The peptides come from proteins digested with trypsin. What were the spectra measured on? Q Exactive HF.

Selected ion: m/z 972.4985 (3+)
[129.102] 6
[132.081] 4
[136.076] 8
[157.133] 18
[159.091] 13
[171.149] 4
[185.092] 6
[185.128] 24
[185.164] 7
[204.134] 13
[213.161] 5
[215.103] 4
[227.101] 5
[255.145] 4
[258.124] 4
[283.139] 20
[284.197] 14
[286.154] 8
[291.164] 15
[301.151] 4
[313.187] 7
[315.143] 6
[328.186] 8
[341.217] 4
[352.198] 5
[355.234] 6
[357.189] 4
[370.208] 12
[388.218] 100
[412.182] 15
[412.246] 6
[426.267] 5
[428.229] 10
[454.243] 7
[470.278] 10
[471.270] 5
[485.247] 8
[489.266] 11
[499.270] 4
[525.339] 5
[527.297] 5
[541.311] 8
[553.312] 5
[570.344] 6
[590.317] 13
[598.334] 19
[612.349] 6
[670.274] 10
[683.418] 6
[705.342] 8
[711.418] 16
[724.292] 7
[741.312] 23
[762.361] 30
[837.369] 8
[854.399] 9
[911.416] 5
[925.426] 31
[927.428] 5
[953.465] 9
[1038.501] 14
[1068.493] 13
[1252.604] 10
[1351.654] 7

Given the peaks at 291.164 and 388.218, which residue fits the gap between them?
Delta = 97.054; match: proline (P) (residue mass 97.053).

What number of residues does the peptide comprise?
29 residues long.

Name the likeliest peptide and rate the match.
AIVWAGLPGQESGNALVDVIYGDTTPSGK [high]

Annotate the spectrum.
y2 204.13, y3 291.16, y4 388.22, y5 489.27, y6 590.32, y7 705.34, y8 762.36, y9 925.43, y10 1038.50, y12 1252.60, y13 1351.65, b2 185.13, b3 284.20, b4 470.28, b5 541.31, b6 598.33, b7 711.42, y1-H2O 129.10, y4-H2O 370.21, y19-NH3++ 953.47, a2 157.13, int PS 185.09, int IV-CO 185.16, int IV 213.16, int VD 215.10, int WA 258.12, int PGQ 283.14, int VW 286.15, int WAG 315.14, int LVD 328.19, int VWA 357.19, int PGQE 412.18, int WAGL 428.23, Y immonium 136.08, W immonium 159.09

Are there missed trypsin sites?
No, none.

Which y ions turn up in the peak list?
y2, y3, y4, y5, y6, y7, y8, y9, y10, y12 and y13.